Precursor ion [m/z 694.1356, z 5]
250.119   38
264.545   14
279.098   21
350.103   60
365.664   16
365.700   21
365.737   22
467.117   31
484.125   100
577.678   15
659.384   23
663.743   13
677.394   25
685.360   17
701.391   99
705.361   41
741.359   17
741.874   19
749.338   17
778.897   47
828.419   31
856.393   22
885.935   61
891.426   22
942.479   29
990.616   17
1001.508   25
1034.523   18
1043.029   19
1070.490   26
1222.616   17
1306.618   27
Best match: VQYDPKEC(cam)SFESLLDVFWNRHDPTTLNR - 60%
Observed mass: 3465.642 Da
Labelled peaks: {"701.391": "y6", "705.361": "y11++", "778.897": "y12++", "828.419": "y13++", "885.935": "y14++", "942.479": "y15++"}

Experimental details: The sample under study is from Arabidopsis thaliana. The sample: strain: Col-0; material: seedlings; time: 2 weeks old. Protease used: trypsin. Fragmentation was carried out by HCD, with Q Exactive as the instrument.